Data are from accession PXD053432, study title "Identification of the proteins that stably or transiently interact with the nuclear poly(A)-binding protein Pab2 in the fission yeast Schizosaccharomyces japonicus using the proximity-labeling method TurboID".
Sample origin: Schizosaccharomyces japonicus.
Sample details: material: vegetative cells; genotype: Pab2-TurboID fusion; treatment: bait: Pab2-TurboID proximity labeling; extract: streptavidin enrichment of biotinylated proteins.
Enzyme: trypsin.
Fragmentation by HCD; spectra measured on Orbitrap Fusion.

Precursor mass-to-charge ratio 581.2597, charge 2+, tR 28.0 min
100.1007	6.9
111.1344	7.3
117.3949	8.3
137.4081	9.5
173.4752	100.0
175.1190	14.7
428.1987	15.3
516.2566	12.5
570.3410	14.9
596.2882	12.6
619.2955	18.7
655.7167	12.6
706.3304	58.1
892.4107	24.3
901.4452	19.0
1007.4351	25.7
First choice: GPDWSGNC(+57.02)IR
Confidence in the match: 99%
Mods: carbamidomethylation on C8; Formula: C48H72N16O16S; Monoisotopic mass: 1160.5033 Da; Precursor error: +1.3 ppm; Intensity explained: 39%; Cleavages seen: 5 of 9; Protein match: asparagine synthase (glutamine-hydrolyzing) (asn1, B6K745); Location: 32-41; Order not shown by the fragments: G1-P2, G6-I9
Ion assignments: y1 +R (175.12), y5 (619.30), y6 +S (706.33), y7 +W (892.41), y8 +D (1007.44)